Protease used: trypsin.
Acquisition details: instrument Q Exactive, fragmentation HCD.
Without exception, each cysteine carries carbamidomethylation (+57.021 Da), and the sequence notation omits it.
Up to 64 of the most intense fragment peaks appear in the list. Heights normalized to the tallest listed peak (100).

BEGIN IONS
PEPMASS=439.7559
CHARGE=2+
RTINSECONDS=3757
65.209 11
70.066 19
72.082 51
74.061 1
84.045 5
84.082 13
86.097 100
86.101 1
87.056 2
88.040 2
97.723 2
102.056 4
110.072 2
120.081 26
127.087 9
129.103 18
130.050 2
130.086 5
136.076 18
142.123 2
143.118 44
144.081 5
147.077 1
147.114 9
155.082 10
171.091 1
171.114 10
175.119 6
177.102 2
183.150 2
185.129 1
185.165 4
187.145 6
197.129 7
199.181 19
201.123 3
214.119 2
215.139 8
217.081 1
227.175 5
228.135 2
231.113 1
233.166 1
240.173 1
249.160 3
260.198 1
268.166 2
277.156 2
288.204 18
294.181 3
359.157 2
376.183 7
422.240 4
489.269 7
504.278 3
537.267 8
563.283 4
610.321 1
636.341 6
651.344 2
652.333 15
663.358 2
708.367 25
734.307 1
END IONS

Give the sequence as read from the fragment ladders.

For the precursor at m/z 439.7559 in charge state 2+, the neutral mass is 877.497 Da.

y ions in order from the C-terminus, measured from water plus a proton (19.018):
y1 147.114: +128.096 = K
y3 376.183: +229.069 = tentatively D + N, order unknown
y4 489.269: +113.086 = L/I
y5 652.333: +163.064 = Y
Remaining mass between the last y ion and MH+: 226.17 = tentatively L/I + L/I

Sequence with mass gaps: [226.17 Da]YL[229.069 Da]K. Read L as L or I.

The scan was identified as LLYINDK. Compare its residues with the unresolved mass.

The gap of 226.17 is LL, calculated 226.168.
The gap of 229.069 is ND, calculated 229.070.
Whole peptide: calculated 877.491 Da, measured 877.497.

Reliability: fairly confident
Peak labels: 147.114 = y1; 376.183 = y3; 489.269 = y4; 652.333 = y5; 227.175 = b2; 129.103 = y1-H2O; 130.086 = y1-NH3; 359.157 = y3-NH3; 199.181 = a2; 84.082 = Imm-K-NH3; 86.097 = Imm-L/I; 87.056 = Imm-N; 88.040 = Imm-D; 136.076 = Imm-Y